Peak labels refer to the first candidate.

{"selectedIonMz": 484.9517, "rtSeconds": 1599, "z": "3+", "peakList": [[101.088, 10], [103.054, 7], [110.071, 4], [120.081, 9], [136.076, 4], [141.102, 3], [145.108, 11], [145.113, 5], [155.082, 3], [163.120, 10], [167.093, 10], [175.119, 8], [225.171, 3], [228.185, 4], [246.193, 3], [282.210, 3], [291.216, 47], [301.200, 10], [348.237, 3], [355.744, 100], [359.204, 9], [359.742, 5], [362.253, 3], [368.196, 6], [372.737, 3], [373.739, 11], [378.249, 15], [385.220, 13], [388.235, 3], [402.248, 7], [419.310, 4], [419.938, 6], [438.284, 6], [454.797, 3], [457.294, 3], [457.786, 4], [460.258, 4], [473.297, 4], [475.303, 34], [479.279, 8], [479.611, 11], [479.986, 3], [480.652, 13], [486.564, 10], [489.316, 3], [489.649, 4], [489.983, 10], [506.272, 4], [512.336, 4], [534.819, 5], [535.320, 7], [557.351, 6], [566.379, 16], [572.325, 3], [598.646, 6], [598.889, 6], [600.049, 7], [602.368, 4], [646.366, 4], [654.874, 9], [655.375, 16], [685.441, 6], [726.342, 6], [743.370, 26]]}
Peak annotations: 355.744: y3^2; 291.216: y1; 743.370: b7; 385.220: b3; 479.611: precursor-17^3 M+1; 145.108: intact tag; 120.081: imm. F; 479.279: precursor-17^3; 726.342: b7-17; 368.196: b3-17; 534.819: y7^2; 282.210: y2^2
Interpretation: RLDGSVDFK[iTRAQ4plex]K[iTRAQ4plex]
ID confidence: 0.50
Lower-ranked matches: none

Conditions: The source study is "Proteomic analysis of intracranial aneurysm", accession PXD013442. Taxon: Homo sapiens. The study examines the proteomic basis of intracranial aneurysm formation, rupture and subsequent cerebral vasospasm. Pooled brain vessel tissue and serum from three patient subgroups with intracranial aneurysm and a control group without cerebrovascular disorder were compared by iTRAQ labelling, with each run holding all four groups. Pooled tissue disrupted in liquid nitrogen, lysed in 0.5% SDS/100 mM TEAB, BCA assay; serum pooled and depleted with MARS-14 column; iTRAQ labelling; LC-MS/MS on LTQ Orbitrap. Sample details: material: brain vessel tissue; groups in itraq mix: control and three intracranial aneurysm subgroups (pooled). The peptides come from proteins digested with trypsin. Measured on LTQ Orbitrap (HCD).